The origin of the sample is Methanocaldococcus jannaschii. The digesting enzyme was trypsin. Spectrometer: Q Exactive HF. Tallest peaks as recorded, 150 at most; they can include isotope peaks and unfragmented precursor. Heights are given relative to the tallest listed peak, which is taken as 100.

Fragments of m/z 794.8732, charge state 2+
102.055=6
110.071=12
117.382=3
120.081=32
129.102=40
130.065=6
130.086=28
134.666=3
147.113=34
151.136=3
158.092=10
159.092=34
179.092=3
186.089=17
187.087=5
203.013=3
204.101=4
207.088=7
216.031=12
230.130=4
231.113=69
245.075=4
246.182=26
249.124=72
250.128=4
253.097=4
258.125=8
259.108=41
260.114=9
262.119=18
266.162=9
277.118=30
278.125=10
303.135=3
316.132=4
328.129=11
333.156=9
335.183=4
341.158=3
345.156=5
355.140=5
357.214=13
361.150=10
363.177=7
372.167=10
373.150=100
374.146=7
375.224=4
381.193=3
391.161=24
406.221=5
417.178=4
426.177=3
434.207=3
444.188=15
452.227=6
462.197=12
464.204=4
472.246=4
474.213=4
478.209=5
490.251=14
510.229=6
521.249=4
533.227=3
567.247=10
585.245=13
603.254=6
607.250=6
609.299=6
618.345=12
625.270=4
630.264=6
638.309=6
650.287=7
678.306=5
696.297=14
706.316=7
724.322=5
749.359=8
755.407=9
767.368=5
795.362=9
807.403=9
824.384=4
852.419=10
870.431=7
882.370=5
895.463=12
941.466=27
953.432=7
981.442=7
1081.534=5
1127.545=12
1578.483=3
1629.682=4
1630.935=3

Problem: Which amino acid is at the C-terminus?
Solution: Lysine (K).

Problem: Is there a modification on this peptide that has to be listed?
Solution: Yes, list formylation on S7.

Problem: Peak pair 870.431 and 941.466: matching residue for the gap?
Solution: It works out to 71.035, which fits alanine (A) (residue mass 71.037).

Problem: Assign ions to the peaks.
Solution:
mz,ion
147.113,y1 +K
246.182,y2 +V
375.224,y3 +E
490.251,y4 +D
618.345,y5 +K
755.407,y6 +H
870.431,y7 +S(+27.99)
941.466,y8 +A
1127.545,y9 +W
277.118,b2 +EF
391.161,b3 +N
462.197,b4 +A
129.102,y1-H2O
130.086,y1-NH3
357.214,y3-H2O
852.419,y7-H2O
259.108,b2-H2O
373.150,b3-H2O
444.188,b4-H2O
630.264,b5-H2O
102.055,a1
249.124,a2
434.207,a4
158.092,int(NA-CO)
186.089,int(NA)
230.130,int(AW-CO)
245.075,int(DE)
258.125,int(AW)
262.119,int(FN)
266.162,int(HK)
333.156,int(FNA)
372.167,int(NAW)
452.227,int(AS(+27.99)HK)
510.229,int(HKDE)
110.071,immonium H
120.081,immonium F
159.092,immonium W
250.128,a2+i
260.114,b2-H2O+i
278.125,b2+i

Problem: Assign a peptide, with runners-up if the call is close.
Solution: {"EFNAWAS(+27.99)HKDEVK": "90%"}

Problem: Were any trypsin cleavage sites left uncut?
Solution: 1 altogether: after K9.

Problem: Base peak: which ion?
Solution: m/z 373.150: b3-H2O, the first 3 residues (EFN), charge 1+ after loss of water.

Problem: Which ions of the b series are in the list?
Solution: b2, b3 and b4.

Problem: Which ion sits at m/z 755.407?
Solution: The ion y6 gives the peak at m/z 755.407; it corresponds to the last 6 residues (HKDEVK), charge 1+.